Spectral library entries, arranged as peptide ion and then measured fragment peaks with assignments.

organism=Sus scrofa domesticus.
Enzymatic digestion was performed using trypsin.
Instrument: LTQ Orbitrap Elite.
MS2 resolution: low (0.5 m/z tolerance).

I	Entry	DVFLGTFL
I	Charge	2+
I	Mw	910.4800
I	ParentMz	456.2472
Masse 187.22, Int. 1171 "a2"
Masse 215.13, Int. 742 "b2"
Masse 279.12, Int. 1042 "y2"
Masse 340.24, Int. 804
Masse 343.30, Int. 1784
Masse 356.32, Int. 1193
Masse 362.27, Int. 1555 "b3"
Masse 367.31, Int. 969
Masse 368.22, Int. 951
Masse 382.67, Int. 1072
Masse 390.89, Int. 732
Masse 393.56, Int. 1022
Masse 394.32, Int. 856
Masse 397.02, Int. 747
Masse 398.30, Int. 1882
Masse 400.45, Int. 1067
Masse 410.10, Int. 1492
Masse 411.15, Int. 1705
Masse 412.28, Int. 782
Masse 413.27, Int. 1300
Masse 415.15, Int. 1095
Masse 419.61, Int. 1693
Masse 425.06, Int. 1478
Masse 428.29, Int. 1209
Masse 433.72, Int. 1283
Masse 434.42, Int. 721
Masse 437.19, Int. 2573 "y4"
Masse 438.13, Int. 7597
Masse 439.19, Int. 9999
Masse 447.12, Int. 9638 "parent-H2O^2"
Masse 447.88, Int. 2861
Masse 475.20, Int. 1578 "b4"
Masse 497.75, Int. 950
Masse 550.37, Int. 1214 "y5"
Masse 633.42, Int. 1407 "b6"
Masse 679.58, Int. 943
Masse 697.55, Int. 2049 "y6"
Masse 714.60, Int. 738
Masse 762.53, Int. 1318 "b7-H2O"
Masse 780.57, Int. 2298 "b7"
END
How sure: 0.99

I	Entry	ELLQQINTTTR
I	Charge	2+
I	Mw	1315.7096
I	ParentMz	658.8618
Masse 242.13, Int. 1085
Masse 243.10, Int. 903
Masse 338.23, Int. 1351 "b3-H2O"
Masse 377.30, Int. 1450 "y3"
Masse 466.27, Int. 1539 "b4-H2O"
Masse 472.52, Int. 3747
Masse 478.29, Int. 3249 "y4"
Masse 481.43, Int. 2634 "y8^2"
Masse 484.38, Int. 1367 "b4"
Masse 529.39, Int. 2610
Masse 538.01, Int. 6586 "y9^2"
Masse 559.91, Int. 989
Masse 574.36, Int. 903 "y5-H2O"
Masse 575.39, Int. 1094 "y5-NH3"
Masse 592.40, Int. 9999 "y5"
Masse 593.34, Int. 3427 "y5 iso1"
Masse 594.34, Int. 3974 "b5-H2O or y10^2"
Masse 595.30, Int. 1507
Masse 612.36, Int. 1220 "b5"
Masse 618.56, Int. 1010
Masse 632.04, Int. 2167
Masse 633.12, Int. 1385
Masse 637.49, Int. 1302
Masse 641.01, Int. 9159
Masse 641.88, Int. 2134
Masse 647.83, Int. 818
Masse 649.83, Int. 3003 "parent-H2O^2"
Masse 705.45, Int. 7221 "y6"
Masse 706.50, Int. 1813 "y6 iso1"
Masse 707.42, Int. 3449 "b6-H2O"
Masse 708.48, Int. 1672
Masse 725.56, Int. 1872 "b6"
Masse 726.48, Int. 1036 "b6 iso1"
Masse 727.76, Int. 2934
Masse 833.51, Int. 9301 "y7"
Masse 834.44, Int. 2695 "y7 iso1"
Masse 866.44, Int. 1717
Masse 961.53, Int. 4531 "y8"
Masse 962.63, Int. 1338 "y8 iso1"
Masse 1074.80, Int. 1102
END
How sure: 0.99